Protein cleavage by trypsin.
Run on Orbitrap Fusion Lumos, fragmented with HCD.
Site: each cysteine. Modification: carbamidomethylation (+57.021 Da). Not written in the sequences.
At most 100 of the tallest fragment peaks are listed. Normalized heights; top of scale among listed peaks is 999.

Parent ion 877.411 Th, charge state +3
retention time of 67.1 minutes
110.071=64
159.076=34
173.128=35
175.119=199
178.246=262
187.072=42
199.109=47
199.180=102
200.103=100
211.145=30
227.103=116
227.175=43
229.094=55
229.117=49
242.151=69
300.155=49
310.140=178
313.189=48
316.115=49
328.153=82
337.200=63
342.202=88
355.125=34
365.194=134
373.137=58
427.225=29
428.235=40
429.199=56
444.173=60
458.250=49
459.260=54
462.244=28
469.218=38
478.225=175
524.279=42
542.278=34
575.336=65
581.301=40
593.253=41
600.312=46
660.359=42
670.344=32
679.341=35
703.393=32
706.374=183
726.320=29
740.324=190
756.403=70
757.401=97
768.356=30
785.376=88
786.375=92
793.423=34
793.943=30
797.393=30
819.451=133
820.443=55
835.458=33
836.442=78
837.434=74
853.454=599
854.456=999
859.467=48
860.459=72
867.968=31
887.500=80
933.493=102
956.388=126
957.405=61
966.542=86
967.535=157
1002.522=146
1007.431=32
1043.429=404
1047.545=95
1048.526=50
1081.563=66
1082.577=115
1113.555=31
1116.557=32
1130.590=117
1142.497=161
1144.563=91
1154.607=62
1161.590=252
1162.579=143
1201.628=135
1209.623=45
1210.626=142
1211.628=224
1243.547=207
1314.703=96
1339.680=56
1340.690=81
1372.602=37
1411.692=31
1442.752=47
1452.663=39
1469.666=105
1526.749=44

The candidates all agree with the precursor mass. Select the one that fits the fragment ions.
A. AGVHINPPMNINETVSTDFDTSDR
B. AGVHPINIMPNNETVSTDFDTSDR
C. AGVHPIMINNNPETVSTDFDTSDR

C

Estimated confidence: 0.99
Interpreted peaks:
175.119	y1 +R
478.225	y4 +TSD
593.253	y5 +D
740.324	y6 +F
956.388	y8 +TD
1043.429	y9 +S
1142.497	y10 +V
1243.547	y11 +T
1372.602	y12 +E
1469.666	y13 +P
365.194	b4
462.244	b5 +P
575.336	b6 +I
706.374	b7 +M
819.451	b8 +I
933.493	b9 +N
1047.545	b10 +N
524.279	b10 2+
1161.590	b11 +N
581.301	b11 2+
726.320	y13-H2O 2+
458.250	b9-H2O 2+
1144.563	b11-NH3
337.200	a4
310.140	int. PET-H2O
328.153	int. PET
110.071	imm H
Looks chimeric with: LLDAEGADIPPGAGGLER (2+), giving b2 227.175, b3 342.202, b7 670.344, y8 756.403, y9 853.454, y10 966.542, y11 1081.563, y13 1209.623